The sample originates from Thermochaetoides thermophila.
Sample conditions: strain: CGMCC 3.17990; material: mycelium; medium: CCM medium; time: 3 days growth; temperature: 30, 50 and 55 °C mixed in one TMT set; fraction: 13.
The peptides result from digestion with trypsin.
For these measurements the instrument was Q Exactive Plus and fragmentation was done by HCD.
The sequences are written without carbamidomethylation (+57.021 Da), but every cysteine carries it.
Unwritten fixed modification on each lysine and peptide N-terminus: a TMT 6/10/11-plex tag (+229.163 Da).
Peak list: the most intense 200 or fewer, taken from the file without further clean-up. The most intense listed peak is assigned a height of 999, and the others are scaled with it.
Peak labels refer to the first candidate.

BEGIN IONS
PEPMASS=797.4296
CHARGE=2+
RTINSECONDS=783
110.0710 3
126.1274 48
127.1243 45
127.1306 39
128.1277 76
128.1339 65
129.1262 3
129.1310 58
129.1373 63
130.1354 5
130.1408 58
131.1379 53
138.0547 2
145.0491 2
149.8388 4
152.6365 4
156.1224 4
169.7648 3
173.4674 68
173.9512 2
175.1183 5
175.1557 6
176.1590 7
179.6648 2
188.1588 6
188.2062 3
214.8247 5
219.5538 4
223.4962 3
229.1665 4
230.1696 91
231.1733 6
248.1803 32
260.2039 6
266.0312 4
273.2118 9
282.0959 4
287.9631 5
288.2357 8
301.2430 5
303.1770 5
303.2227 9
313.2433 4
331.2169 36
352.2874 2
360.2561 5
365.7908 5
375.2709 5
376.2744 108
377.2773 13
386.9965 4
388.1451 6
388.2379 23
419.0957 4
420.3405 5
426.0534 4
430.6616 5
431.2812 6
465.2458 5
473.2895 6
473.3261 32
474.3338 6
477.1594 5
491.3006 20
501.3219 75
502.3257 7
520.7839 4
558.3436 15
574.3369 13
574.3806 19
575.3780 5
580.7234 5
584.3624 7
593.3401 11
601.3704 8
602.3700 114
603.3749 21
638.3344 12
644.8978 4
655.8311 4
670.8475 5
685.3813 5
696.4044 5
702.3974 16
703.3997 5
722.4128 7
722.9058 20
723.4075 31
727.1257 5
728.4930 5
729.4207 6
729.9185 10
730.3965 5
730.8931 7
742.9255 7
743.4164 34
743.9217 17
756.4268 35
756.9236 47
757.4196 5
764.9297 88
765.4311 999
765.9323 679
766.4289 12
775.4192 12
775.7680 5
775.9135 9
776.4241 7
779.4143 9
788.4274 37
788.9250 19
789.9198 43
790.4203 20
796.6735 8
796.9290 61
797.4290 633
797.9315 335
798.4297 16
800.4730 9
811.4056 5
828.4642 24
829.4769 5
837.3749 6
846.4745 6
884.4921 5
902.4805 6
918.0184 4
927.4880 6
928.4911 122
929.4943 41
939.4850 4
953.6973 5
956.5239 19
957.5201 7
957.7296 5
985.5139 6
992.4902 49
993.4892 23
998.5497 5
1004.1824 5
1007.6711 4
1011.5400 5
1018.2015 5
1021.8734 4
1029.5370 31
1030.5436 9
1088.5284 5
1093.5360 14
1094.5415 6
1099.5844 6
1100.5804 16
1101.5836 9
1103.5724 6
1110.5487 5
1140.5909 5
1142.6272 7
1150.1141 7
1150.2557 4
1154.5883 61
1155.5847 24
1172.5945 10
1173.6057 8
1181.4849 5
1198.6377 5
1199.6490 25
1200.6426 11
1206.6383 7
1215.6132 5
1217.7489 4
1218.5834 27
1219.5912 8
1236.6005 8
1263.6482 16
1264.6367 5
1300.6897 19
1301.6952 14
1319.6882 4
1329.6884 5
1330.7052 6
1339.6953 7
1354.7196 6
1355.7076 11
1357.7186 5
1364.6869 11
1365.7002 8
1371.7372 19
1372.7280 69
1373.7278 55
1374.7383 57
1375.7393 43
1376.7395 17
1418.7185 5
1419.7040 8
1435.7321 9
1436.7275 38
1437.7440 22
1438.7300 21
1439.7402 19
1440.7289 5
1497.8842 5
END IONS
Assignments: reporter ion 126.1274; reporter ion 127.1243; reporter ion 127.1306; reporter ion 128.1277; reporter ion 128.1339; reporter ion 129.1262; reporter ion 129.1310; reporter ion 129.1373; reporter ion 130.1354; reporter ion 130.1408; reporter ion 131.1379; tag ion 230.1696; tag ion isotope 231.1733; a1+ 303.2227; b1+ 331.2169; y1+ 376.2744; y1+ isotope 377.2773; b2+ 388.2379; y2-H2O+ 473.2895; a3+ 473.3261; a3+ isotope 474.3338; y2+ 491.3006; b3+ 501.3219; b3+ isotope 502.3257; y3-CH4SO+ 574.3369; b4-H2O+ 584.3624; b4+ 602.3700; b4+ isotope 603.3749; y3+ 638.3344; y4-CH4SO+ 702.3974; y4-CH4SO+ isotope 703.3997; precursor-CH4SO++ 765.4311; precursor-CH4SO++ isotope 765.9323; precursor-CH4SO++ 2nd isotope 766.4289; precursor-H2O++ 788.4274; precursor-H2O++ isotope 788.9250; precursor++ 797.4290; precursor++ isotope 797.9315; precursor++ 2nd isotope 798.4297; a6+ 800.4730; b6+ 828.4642; y6-CH4SO+ 928.4911; y6-CH4SO+ isotope 929.4943; b7+ 956.5239; b7+ isotope 957.5201; y6+ 992.4902; y6+ isotope 993.4892; y7-CH4SO+ 1029.5370; y7-CH4SO+ isotope 1030.5436; y7+ 1093.5360; y7+ isotope 1094.5415; y8-CH4SO+ 1142.6272; b9-CH4SO+ 1154.5883; b9-CH4SO+ isotope 1155.5847; y9-CH4SO+ 1199.6490; y9-CH4SO+ isotope 1200.6426; b9+ 1218.5834; b9+ isotope 1219.5912; y9+ 1263.6482
Possible identities:
#1 TGLTPEQM[Oxidation]DK 0.99
PTMs: oxidation on M8; Formula: C62[13C]8H118N14[15N]2O23S; Calculated mass: 1592.8486 Da; Share of listed intensity explained: 74%; Backbone bonds with an ion: 8 of 9; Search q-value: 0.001; Protein match: Aspartate aminotransferase (CTHT_0000600, G0RYU4); Taxon: Chaetomium thermophilum; Order not shown by the fragments: P5-E6